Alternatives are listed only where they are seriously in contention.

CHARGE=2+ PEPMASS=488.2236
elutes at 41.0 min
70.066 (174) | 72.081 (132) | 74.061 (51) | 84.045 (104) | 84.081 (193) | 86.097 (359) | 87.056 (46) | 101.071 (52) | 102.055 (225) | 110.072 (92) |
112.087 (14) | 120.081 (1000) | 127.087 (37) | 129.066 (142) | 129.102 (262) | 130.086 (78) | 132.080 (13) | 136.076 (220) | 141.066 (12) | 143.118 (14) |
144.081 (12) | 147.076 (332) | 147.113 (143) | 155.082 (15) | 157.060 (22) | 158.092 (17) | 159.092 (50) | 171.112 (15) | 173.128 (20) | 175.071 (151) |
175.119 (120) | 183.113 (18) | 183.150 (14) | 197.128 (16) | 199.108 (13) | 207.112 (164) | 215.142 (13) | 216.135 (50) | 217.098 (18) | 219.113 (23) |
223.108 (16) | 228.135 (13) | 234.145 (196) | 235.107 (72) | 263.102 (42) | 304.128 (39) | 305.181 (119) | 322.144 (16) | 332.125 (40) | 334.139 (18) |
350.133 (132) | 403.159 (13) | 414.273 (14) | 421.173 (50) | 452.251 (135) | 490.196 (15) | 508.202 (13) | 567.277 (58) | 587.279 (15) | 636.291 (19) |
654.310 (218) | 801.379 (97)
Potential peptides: {"SSFSDFASK": "near certain, 99%"}
Monoisotopic mass: 974.4345 Da | Explained intensity: 63% | Bond coverage: 7 of 8 | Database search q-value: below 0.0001 | Organism: Dreissena polymorpha | Order not shown by the fragments: none
Identified fragments: 120.08 [immonium F]; 147.08 [a2]; 129.10 [y1-H2O]; 654.31 [y6]; 234.15 [y2]; 84.08 [immonium K-NH3]; 207.11 [int. SF-CO]; 175.07 [b2]; 147.11 [y1]; 452.25 [y4]; 350.13 [int. FSD]; 305.18 [y3]; 801.38 [y7]; 130.09 [y1-NH3]; 235.11 [int. SF]; 567.28 [y5]; 216.14 [y2-H2O]; 421.17 [int. SDFA]; 263.10 [int. DF]; 332.13 [int. FSD-H2O]; 304.13 [b3-H2O]; 219.11 [int. FA]; 157.06 [b2-H2O]; 217.10 [int. SF-H2O]; 334.14 [int. DFA]; 322.14 [b3]

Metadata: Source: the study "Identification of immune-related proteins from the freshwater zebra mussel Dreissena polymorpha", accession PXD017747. The sample was taken from Dreissena polymorpha. enzyme=trypsin. The data come from Q Exactive HF.